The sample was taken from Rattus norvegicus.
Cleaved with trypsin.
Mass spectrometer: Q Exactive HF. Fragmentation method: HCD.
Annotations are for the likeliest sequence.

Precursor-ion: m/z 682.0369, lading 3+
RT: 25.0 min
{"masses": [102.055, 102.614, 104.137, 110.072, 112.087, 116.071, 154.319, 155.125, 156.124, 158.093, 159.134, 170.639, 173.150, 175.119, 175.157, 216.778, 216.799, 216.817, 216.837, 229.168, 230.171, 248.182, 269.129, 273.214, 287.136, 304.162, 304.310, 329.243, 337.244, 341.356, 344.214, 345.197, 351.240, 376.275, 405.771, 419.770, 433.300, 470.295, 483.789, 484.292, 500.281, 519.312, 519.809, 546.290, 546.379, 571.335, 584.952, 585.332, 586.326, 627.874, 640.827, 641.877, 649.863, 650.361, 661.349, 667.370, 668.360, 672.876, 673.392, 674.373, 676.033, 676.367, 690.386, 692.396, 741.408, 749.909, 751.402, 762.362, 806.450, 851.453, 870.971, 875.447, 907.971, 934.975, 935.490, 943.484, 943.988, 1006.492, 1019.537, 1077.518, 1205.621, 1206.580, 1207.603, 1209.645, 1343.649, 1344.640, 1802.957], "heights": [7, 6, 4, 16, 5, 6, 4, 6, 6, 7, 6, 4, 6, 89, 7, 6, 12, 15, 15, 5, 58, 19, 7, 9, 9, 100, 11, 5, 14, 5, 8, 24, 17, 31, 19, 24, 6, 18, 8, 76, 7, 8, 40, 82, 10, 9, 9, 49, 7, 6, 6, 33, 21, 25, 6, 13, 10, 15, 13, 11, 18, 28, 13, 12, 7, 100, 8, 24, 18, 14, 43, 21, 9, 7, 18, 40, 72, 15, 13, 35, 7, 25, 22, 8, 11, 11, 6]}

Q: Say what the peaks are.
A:
imm. E	102.06
imm. H	110.07
imm. R-NH3	112.09
y1-NH3	158.09
y1	175.12
cleaved tag	230.17
y2-NH3	287.14
y2	304.16
b1	344.21
b2++	351.24
b3++	419.77
b4++	484.29
b5++	519.81
y4	546.29
b6++	585.33
b7++	641.88
prec-H2O+++	676.03
prec-NH3+++	676.37
b8++	692.40
b9-NH3++	741.41
b9++	749.91
y6	762.36
b10++	806.45
b11++	870.97
y7	875.45
b12++	935.49
y8	1006.49
y9	1077.52
y10	1206.58

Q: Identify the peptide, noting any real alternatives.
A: (tmt)-NK(tmt)HEAMITDLEER (confidence 0.99)

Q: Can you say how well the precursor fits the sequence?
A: The m/z calculates to 682.0348, so the error is +3.1 ppm.

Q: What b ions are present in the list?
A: b1, b2, b3, b4, b5, b6, b7, b8, b9, b10, b11 and b12.

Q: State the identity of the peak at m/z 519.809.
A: Assignment for m/z 519.809: b5++, i.e. the first 5 residues (NKHEA), charge 2+.